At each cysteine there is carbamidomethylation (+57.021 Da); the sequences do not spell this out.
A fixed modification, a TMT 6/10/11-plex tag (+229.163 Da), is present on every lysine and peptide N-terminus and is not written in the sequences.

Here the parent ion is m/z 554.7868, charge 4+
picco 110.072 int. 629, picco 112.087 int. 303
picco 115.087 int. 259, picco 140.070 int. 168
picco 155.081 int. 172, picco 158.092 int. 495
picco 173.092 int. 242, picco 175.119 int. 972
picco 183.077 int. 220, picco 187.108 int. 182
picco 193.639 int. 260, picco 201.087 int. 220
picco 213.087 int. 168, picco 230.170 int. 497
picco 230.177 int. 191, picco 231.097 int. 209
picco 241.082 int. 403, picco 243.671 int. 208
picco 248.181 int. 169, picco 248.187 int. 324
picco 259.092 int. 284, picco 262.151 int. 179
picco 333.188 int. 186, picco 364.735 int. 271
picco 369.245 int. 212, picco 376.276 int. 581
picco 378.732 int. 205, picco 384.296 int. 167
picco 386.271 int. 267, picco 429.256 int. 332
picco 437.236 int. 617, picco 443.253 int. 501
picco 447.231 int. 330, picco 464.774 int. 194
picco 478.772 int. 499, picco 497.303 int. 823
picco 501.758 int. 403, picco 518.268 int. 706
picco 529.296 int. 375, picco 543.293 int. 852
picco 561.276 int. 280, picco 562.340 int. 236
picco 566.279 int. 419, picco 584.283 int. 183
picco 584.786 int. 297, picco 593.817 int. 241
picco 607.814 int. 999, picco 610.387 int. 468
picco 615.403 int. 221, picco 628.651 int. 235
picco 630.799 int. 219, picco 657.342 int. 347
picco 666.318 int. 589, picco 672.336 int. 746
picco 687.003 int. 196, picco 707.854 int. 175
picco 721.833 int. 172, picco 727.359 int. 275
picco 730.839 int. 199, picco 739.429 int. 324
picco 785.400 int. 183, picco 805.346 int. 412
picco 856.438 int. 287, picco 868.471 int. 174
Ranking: {"RQLEEAEEEAQRANASR": "confident"}
Precursor error: +1.7 ppm | Bonds covered: 13 of 16 | Source protein: Myosin-9 (MYH9, P35579) | Taxon: Homo sapiens | Measured neutral mass: 2215.118 Da
Assignments: 175.119 (y1), 262.151 (y2), 333.188 (y3), 447.231 (y4), 518.268 (y5), 437.236 (y8²⁺), 501.758 (y9²⁺), 566.279 (y10²⁺), 630.799 (y11²⁺), 666.318 (y12²⁺), 730.839 (y13²⁺), 386.271 (b1), 193.639 (b1²⁺), 378.732 (b4²⁺), 443.253 (b5²⁺), 478.772 (b6²⁺), 543.293 (b7²⁺), 607.814 (b8²⁺), 672.336 (b9²⁺), 707.854 (b10²⁺), 628.651 (b14³⁺), 158.092 (y1-NH3), 657.342 (y6-NH3), 785.400 (y7-NH3), 856.438 (y8-NH3), 721.833 (y13-H2O²⁺), 497.303 (b2-NH3), 610.387 (b3-NH3), 739.429 (b4-NH3), 868.471 (b5-NH3), 173.092 (internal EA-CO), 183.077 (internal EA-H2O), 201.087 (internal EA), 231.097 (internal EE-CO), 241.082 (internal EE-H2O), 259.092 (internal EE), 112.087 (immonium R-NH3), 230.170 (cleaved tag)

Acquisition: The sample analysed here came from Homo sapiens. Sample details: run type: fraction series; material: cells; fraction: 1. The digestion used trypsin. Precursors were fragmented using HCD; instrument: Q Exactive HF.